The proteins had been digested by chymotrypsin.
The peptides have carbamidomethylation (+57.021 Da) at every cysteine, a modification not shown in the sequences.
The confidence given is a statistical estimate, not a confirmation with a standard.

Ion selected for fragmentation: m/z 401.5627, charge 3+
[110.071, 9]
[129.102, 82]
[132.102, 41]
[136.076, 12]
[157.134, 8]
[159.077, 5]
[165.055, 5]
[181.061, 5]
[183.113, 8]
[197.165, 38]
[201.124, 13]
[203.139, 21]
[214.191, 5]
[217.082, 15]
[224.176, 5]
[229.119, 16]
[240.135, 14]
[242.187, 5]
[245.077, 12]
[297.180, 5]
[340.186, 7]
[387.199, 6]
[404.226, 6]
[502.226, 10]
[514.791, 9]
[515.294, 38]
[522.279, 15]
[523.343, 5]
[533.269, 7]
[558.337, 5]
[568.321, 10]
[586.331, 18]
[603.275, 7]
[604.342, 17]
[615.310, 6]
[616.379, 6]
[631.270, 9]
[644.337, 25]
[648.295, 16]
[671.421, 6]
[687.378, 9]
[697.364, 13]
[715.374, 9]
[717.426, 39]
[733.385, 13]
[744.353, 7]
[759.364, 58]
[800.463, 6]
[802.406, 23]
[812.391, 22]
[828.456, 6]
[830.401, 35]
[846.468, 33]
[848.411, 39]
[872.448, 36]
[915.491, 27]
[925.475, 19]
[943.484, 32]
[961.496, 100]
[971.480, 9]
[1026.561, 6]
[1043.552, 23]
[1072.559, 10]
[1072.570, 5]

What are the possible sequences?
KIDETREKAL (almost certain, 99%)

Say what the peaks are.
{"y1": 132.10, "y2": 203.14, "a2": 214.19, "b2-H2O": 224.18, "b2": 242.19, "b3-NH3": 340.19, "int. ETR": 387.20, "int. DETR": 502.23, "int. TREK": 515.29, "y5": 616.38, "y6": 717.43, "y7-H2O": 828.46, "y7": 846.47, "b7": 872.45, "y8-H2O": 943.48, "y8": 961.50}

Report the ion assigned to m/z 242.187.
m/z 242.187, ion b2, the first 2 residues (KI), charge 1+.

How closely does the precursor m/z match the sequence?
The deviation from the calculated m/z of 401.5628 is -0.3 ppm.

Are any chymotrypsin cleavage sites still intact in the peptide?
None were missed.

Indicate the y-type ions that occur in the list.
y1, y2, y5, y6, y7 and y8.